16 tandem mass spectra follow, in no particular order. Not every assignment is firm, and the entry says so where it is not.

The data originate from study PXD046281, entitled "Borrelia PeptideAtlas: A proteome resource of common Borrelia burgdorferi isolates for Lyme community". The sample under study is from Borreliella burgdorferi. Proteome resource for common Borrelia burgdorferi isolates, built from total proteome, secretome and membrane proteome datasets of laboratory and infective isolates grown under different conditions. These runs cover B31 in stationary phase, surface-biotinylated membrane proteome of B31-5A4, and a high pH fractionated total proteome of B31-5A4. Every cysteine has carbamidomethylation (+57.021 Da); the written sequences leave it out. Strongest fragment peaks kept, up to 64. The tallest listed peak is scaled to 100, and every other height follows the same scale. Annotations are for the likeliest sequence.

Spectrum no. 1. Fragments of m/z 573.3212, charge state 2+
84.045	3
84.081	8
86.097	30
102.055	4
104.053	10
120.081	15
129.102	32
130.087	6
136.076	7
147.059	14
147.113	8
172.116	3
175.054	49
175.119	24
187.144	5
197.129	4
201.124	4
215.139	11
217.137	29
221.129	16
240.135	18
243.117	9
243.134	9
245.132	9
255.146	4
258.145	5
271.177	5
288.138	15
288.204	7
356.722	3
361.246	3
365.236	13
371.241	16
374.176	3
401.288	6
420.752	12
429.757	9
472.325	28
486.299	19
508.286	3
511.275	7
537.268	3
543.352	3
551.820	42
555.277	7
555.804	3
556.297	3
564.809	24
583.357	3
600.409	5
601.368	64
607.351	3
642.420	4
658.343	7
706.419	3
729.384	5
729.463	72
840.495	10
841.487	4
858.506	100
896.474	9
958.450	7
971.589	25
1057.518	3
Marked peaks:
y1	175.119
y2	288.204
y3	401.288
y4	472.325
y5	601.368
y6	729.463
y6++	365.236
y7	858.506
y7++	429.757
y8	971.589
y8++	486.299
y2-NH3	271.177
y5-H2O	583.357
y6-NH3++	356.722
y7-H2O	840.495
y7-NH3	841.487
y7-H2O++	420.752
int(IE-CO)	215.139
int(EK-H2O)	240.135
int(IE)	243.134
int(EK)	258.145
immonium E-H2O	84.045
immonium K-NH3	84.081
immonium L/I	86.097
immonium E	102.055
immonium M	104.053
Peptide: (ac)-MIEKEAIIR via the M+1 peak
Confidence: 0.90

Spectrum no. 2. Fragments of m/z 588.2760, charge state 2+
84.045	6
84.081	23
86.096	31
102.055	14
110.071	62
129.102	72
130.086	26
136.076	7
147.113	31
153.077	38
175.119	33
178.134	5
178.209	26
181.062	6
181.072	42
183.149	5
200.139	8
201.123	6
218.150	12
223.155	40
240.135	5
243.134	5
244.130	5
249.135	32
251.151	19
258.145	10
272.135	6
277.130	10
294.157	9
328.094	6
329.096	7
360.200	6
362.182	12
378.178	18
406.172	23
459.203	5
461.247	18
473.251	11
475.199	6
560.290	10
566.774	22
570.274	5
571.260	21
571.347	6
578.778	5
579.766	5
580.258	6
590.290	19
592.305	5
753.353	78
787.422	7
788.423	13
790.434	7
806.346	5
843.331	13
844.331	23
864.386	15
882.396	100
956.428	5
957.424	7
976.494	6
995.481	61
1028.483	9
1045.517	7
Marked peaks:
y1	175.119
y3	360.200
y4	461.247
y5	590.290
y6	753.353
y7	882.396
y8	995.481
y2-NH3	272.135
y7-H2O	864.386
p-H2O++	578.778
immonium E-H2O	84.045
immonium L/I	86.096
immonium E	102.055
immonium H	110.071
immonium Y	136.076
Peptide: (ac)-HIEYETANR via the M+1 peak
Confidence: 0.90

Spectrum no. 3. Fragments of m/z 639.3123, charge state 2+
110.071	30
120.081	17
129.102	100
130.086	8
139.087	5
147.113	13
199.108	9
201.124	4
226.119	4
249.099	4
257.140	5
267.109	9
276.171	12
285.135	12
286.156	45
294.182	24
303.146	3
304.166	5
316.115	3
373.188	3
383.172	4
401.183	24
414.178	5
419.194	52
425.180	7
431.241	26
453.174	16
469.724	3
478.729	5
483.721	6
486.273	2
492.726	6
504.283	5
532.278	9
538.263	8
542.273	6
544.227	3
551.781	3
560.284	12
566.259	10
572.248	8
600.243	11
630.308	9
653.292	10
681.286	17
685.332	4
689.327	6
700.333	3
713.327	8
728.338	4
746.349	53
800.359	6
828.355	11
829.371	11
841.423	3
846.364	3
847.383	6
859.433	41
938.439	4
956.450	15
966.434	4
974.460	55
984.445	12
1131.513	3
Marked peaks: no assignments
Peptide: unassigned

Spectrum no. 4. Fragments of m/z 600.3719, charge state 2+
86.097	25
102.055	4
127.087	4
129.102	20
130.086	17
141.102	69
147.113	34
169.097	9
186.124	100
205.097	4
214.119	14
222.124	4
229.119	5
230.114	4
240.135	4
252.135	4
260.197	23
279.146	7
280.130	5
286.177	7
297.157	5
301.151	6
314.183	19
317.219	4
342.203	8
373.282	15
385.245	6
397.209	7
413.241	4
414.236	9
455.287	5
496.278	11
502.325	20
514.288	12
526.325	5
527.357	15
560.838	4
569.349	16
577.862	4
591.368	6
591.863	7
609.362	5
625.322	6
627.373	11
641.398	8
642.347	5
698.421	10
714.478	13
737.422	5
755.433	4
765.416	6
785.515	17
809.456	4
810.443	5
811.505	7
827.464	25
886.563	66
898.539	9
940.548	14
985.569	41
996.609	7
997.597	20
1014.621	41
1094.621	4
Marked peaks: no assignments
Peptide: unknown

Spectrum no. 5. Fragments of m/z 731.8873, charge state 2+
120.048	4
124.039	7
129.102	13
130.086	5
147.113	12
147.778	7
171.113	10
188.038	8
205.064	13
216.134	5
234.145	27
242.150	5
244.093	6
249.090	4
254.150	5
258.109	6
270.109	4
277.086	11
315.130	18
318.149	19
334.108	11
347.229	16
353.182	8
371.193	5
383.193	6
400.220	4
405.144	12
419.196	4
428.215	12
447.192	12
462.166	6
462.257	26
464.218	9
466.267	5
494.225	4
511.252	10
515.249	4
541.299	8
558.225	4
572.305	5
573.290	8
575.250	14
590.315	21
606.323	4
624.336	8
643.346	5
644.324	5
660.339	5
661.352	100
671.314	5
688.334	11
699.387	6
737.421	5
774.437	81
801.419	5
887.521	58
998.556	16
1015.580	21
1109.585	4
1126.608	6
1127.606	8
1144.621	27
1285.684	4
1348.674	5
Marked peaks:
y1	147.113
y2	234.145
y3	347.229
y4	462.257
y5	590.315
y6	661.352
y7	774.437
y8	887.521
y9	1015.580
y10	1144.621
y12	1348.674
b2	171.113
b3	318.149
b4	447.192
b5	575.250
b6	688.334
b7	801.419
y1-H2O	129.102
y1-NH3	130.086
y2-H2O	216.134
y5-H2O	572.305
y5-NH3	573.290
y6-H2O	643.346
y6-NH3	644.324
y9-NH3	998.556
y10-H2O	1126.608
y10-NH3	1127.606
b3-CH4SO	254.150
b4-CH4SO	383.193
b5-CH4SO	511.252
b5-NH3	558.225
b6-CH4SO	624.336
b6-NH3	671.314
b7-CH4SO	737.421
a4	419.196
a6	660.339
p-CH4SO++	699.387
int(GM(ox))	205.064
int(QL)	242.150
int(QD)	244.093
int(M(ox)E-CO)	249.090
int(EQ)	258.109
int(M(ox)E)	277.086
int(AQD)	315.130
int(GM(ox)E)	334.108
int(EQL-H2O)	353.182
int(EQL)	371.193
int(M(ox)EQ)	405.144
int(IAQD)	428.215
int(GM(ox)EQ)	462.166
Peptide: LGM(ox)EQLIAQDLSK via the M+1 peak
Confidence: 0.99

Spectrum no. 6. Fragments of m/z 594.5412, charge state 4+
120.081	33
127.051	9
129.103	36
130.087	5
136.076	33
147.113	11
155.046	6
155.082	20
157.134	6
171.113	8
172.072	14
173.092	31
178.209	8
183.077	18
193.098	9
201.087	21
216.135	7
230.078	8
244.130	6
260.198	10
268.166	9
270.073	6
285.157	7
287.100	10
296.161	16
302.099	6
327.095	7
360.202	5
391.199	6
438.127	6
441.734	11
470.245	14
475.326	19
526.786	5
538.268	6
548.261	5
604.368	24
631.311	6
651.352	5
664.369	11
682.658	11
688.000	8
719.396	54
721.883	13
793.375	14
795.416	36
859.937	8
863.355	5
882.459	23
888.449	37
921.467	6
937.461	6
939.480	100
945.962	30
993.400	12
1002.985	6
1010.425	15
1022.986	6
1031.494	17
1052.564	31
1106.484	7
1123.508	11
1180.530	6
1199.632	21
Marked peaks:
y1	147.113
y2	260.198
y4	475.326
y5	604.368
y6	719.396
y6++	360.202
y7	882.459
y7++	441.734
y8	939.480
y8++	470.245
y9	1052.564
y9++	526.786
y10	1199.632
y11++	664.369
y12++	721.883
y13++	795.416
y14++	859.937
y15++	888.449
y16++	945.962
y17++	1002.985
y18++	1031.494
y18+++	688.000
b2	201.087
y1-H2O	129.103
y1-NH3	130.087
y8-H2O	921.467
y18-NH3++	1022.986
b2-H2O	183.077
b3-H2O	296.161
a2	173.092
int(LG)	171.113
int(GN)	172.072
int(SK)	216.135
int(ND)	230.078
int(N(deam)K)	244.130
int(LGN)	285.157
int(GND)	287.100
int(DGE)	302.099
int(FN(deam)K)	391.199
int(FN(deam)KF)	538.268
immonium F	120.081
immonium Y	136.076
Peptide: EALGNDGEFN(deam)KFLGYDESKIK
Confidence: 0.99

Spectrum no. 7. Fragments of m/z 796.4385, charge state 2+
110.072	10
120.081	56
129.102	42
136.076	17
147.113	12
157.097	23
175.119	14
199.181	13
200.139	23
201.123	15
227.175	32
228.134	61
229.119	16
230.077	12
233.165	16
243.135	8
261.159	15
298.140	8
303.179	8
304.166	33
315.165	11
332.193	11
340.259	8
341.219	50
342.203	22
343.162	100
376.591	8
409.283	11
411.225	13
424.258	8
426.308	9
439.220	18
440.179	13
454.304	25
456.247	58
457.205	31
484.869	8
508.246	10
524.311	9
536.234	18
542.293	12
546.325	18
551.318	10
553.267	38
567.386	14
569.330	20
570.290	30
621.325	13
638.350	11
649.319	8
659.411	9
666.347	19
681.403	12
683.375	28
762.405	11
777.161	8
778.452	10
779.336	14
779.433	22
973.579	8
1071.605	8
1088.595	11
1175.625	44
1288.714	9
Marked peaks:
y1	147.113
y3	261.159
y4	332.193
y6	546.325
y7	659.411
y10	973.579
y11	1088.595
y12	1175.625
y13	1288.714
y1-H2O	129.102
y4-NH3	315.165
immonium F	120.081
Peptide: (ac)-IFISDSNLITIAGGK via the M+1 peak
Confidence: 0.90

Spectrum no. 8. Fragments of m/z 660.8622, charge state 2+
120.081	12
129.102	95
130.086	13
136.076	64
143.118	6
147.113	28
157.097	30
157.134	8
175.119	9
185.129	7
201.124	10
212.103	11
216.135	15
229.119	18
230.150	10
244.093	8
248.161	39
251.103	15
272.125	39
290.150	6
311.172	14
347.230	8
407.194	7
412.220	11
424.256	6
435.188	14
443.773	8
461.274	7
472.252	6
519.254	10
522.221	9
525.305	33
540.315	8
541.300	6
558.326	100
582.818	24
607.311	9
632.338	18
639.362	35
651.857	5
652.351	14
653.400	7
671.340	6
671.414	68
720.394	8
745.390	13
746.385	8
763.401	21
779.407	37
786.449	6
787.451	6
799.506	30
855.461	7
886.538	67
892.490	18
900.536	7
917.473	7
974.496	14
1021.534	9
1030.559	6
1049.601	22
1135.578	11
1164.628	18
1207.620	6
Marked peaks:
y1	147.113
y2	248.161
y3	347.230
y4	461.274
y5	558.326
y6	671.414
y7	799.506
y8	886.538
y8++	443.773
y9	1049.601
y9++	525.305
y10	1164.628
y10++	582.818
y1-H2O	129.102
y1-NH3	130.086
y2-H2O	230.150
y5-H2O	540.315
y5-NH3	541.300
y6-H2O	653.400
p-NH3++	651.857
int(VT)	201.124
int(PN)	212.103
int(SK)	216.135
int(YS)	251.103
int(PNV)	311.172
int(PNVT)	412.220
int(LPNV)	424.256
immonium Y	136.076
p-NH3++ M+1	652.351
Peptide: (ac)-LDYSKLPNVTK via the M+1 peak
Confidence: 0.90

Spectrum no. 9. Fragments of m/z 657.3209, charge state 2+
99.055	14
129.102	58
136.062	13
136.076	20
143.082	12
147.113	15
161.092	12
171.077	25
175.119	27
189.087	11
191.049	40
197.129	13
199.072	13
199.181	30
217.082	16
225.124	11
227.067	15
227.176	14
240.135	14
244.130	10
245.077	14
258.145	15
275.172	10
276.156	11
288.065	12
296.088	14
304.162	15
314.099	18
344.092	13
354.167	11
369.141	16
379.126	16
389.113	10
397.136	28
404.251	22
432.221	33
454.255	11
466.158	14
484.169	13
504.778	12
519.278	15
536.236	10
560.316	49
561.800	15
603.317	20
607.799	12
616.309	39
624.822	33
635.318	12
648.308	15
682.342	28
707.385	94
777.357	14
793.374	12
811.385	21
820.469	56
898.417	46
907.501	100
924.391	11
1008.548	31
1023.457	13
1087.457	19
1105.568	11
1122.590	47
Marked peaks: no assignments
Peptide: unassigned

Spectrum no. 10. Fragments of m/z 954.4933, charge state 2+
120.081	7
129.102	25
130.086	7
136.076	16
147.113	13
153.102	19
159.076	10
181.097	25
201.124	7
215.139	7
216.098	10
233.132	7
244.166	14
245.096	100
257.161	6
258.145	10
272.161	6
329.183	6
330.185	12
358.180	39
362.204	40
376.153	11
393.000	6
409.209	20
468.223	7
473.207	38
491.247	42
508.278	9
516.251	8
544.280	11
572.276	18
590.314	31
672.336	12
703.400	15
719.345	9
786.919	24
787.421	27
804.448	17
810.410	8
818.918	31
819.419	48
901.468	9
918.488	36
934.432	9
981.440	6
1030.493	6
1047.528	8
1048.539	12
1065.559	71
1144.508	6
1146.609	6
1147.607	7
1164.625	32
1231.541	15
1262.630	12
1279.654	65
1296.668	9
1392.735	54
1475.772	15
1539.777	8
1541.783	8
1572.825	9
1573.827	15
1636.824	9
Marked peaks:
y1	147.113
y3	362.204
y4	491.247
y5	590.314
y6	703.400
y7	804.448
y8	918.488
y9	1065.559
y10	1164.625
y11	1279.654
y12	1392.735
y13	1539.777
y14	1636.824
y14++	818.918
b2	159.076
b3	272.161
b5	516.251
y1-H2O	129.102
y1-NH3	130.086
y2-H2O	257.161
y2-NH3	258.145
y7-NH3	787.421
y8-NH3	901.468
y9-NH3	1048.539
y10-H2O	1146.609
y10-NH3	1147.607
y11-NH3	1262.630
y13-CH4SO	1475.772
y14-CH4SO	1572.825
y14-CH4SO++	786.919
y14-NH3++	810.410
a3	244.166
int(TL)	215.139
int(NT)	216.098
int(PM(ox))	245.096
int(NTL)	329.183
int(LPM(ox))	358.180
int(M(ox)ID)	376.153
int(PM(ox)ID)	473.207
int(PM(ox)IDV)	572.276
int(PM(ox)IDVF)	719.345
immonium F	120.081
y14++ M+1	819.419
y14-CH4SO M+1	1573.827
Peptide: TGLPM(ox)IDVFNTLVESQK
Confidence: 0.99

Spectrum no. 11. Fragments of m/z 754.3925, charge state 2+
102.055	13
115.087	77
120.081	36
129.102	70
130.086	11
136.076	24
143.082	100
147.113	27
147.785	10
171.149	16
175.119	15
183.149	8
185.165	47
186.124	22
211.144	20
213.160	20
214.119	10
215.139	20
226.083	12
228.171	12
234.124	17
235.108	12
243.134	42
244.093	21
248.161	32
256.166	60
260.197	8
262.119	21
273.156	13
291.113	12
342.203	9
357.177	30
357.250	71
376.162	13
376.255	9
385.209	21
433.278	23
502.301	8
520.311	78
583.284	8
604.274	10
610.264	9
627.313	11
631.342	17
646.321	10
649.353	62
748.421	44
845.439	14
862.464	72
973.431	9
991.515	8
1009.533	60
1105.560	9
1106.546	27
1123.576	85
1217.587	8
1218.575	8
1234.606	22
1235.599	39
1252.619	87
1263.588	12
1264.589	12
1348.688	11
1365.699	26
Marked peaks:
y1	147.113
y2	248.161
y3	376.255
y4	433.278
y5	520.311
y6	649.353
y7	748.421
y8	862.464
y9	1009.533
y10	1123.576
y11	1252.619
y12	1365.699
y1-H2O	129.102
y1-NH3	130.086
y5-H2O	502.301
y6-H2O	631.342
y8-NH3	845.439
y9-H2O	991.515
y10-H2O	1105.560
y10-NH3	1106.546
y11-H2O	1234.606
y11-NH3	1235.599
y12-NH3	1348.688
b5-H2O	627.313
int(GK)	186.124
int(NV)	214.119
int(IE-CO)	215.139
int(EN-H2O)	226.083
int(NF-CO)	234.124
int(IE)	243.134
int(EN)	244.093
int(NF)	262.119
int(SGK)	273.156
int(IEN)	357.177
int(NFN)	376.162
immonium E	102.055
immonium F	120.081
Peptide: (ac)-VIENFNVESGKTK via the M+1 peak
Confidence: 0.99

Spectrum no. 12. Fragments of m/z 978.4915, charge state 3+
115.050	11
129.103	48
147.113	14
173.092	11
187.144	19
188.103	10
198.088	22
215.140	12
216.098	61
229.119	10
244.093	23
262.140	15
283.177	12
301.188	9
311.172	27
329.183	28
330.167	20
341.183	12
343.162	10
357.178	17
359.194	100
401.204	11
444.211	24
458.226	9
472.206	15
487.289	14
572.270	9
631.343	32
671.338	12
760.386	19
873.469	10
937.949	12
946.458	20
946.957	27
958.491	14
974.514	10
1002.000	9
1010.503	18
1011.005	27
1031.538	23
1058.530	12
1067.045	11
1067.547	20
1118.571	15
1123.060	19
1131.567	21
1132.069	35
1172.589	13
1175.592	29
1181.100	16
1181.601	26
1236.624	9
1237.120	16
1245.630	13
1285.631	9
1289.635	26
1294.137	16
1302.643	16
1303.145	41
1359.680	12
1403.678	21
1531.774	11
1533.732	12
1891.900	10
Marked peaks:
y1	147.113
y2	262.140
y3	359.194
y4	487.289
y6	631.343
y7	760.386
y8	873.469
y9	974.514
y10	1031.538
y11	1118.571
y12	1175.592
y13	1289.635
y14	1403.678
y15	1531.774
y19	1891.900
y19++	946.458
y20++	1010.503
y21++	1067.045
y22++	1131.567
y23++	1181.100
y24++	1245.630
y25++	1303.145
y26++	1359.680
y1-H2O	129.103
y3-H2O	341.183
y19-NH3++	937.949
y21-NH3++	1058.530
y22-NH3++	1123.060
y23-NH3++	1172.589
y24-H2O++	1236.624
y24-NH3++	1237.120
y25-H2O++	1294.137
b11-H2O	1181.601
int(TI-CO)	187.144
int(TI)	215.140
int(ID)	229.119
int(TID)	330.167
int(GTLE)	401.204
y19++ M+1	946.957
y20++ M+1	1011.005
y21++ M+1	1067.547
y22++ M+1	1132.069
Peptide: (ac)-ATIDQ(deam)VELKGTSDKNNGSGTLEGSKPDK via the M+1 peak
Confidence: 0.75
Runners-up: (ac)-ATIDQVELKGTSDKNNGSGTLEGSKPDK via the M+2 peak [0.15]

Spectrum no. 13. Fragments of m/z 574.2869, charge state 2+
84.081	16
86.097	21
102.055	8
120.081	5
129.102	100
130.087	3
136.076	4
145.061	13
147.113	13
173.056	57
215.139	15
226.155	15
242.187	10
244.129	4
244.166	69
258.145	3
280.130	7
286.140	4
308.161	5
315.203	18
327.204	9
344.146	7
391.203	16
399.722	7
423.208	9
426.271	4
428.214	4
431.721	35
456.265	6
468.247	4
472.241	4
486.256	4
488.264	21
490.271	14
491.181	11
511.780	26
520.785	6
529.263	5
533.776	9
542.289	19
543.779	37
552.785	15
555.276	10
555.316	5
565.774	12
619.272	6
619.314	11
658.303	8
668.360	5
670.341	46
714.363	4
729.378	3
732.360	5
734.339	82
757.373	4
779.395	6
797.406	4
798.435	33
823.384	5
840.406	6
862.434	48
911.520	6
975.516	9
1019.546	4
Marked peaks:
y1	147.113
y2	244.166
y3	391.203
y4	490.271
y5	619.314
y6	734.339
y7	862.434
y7++	431.721
y8	975.516
y8++	488.264
y1-H2O	129.102
y1-NH3	130.087
y2-H2O	226.155
y3-CH4SO	327.204
y4-CH4SO	426.271
y5-CH4SO	555.316
y6-CH4SO	670.341
y7-CH4SO	798.435
y7-CH4SO++	399.722
y7-NH3++	423.208
y8-CH4SO	911.520
y8-CH4SO++	456.265
int(DEV)	344.146
int(KDEV)	472.241
int(IKDE)	486.256
int(DEVM(ox))	491.181
immonium K-NH3	84.081
immonium L/I	86.097
immonium E	102.055
Peptide: (ac)-EIKDEVM(ox)PK via the M+1 peak
Confidence: 0.90

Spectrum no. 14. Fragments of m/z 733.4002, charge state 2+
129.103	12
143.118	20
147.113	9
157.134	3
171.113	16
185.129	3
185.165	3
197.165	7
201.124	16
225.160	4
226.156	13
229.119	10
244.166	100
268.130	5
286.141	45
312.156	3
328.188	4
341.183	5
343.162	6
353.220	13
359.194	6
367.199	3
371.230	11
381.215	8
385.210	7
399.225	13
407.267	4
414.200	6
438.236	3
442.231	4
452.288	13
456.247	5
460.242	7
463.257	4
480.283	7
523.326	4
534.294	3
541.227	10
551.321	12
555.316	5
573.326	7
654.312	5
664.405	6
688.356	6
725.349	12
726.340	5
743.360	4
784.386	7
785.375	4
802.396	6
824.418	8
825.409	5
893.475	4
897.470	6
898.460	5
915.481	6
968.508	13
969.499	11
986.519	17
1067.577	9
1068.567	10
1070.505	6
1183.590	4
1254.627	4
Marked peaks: no assignments
Peptide: no confident match

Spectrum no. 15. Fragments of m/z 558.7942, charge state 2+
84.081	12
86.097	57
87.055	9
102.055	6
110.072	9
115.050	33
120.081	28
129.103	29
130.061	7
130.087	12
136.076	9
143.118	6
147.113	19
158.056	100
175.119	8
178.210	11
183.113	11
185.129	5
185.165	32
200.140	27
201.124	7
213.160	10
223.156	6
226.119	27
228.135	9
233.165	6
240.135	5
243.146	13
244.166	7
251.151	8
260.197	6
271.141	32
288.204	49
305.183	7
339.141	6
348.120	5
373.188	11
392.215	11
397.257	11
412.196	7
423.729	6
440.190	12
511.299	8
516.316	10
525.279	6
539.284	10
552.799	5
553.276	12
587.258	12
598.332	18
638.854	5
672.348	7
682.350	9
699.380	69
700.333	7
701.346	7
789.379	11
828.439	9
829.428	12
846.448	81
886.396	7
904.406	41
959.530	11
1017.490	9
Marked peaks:
y1	147.113
y2	260.197
y3	397.257
y4	511.299
y5	598.332
y6	699.380
y7	846.448
y7++	423.729
y8	959.530
y1-H2O	129.103
y1-NH3	130.087
y6-NH3	682.350
y7-H2O	828.439
y7-NH3	829.428
int(SNH)	339.141
int(TSNH)	440.190
immonium K-NH3	84.081
immonium L/I	86.097
immonium N	87.055
immonium H	110.072
immonium F	120.081
Peptide: (ac)-NIFTSNHLK via the M+1 peak
Confidence: 0.80
Runners-up: (ac)-N(deam)IFTSNHLK [0.10]

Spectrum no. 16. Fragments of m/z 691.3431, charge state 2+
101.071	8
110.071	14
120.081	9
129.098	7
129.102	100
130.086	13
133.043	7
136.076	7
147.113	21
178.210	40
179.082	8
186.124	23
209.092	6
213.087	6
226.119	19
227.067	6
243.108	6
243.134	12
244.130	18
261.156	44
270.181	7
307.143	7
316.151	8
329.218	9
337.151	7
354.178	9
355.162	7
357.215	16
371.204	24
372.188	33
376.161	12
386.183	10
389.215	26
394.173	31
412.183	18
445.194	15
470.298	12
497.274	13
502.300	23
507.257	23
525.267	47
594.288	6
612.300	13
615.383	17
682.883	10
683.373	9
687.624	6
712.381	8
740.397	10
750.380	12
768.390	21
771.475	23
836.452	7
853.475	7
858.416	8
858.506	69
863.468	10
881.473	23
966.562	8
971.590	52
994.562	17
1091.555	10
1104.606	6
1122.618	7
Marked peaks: no assignments
Peptide: unknown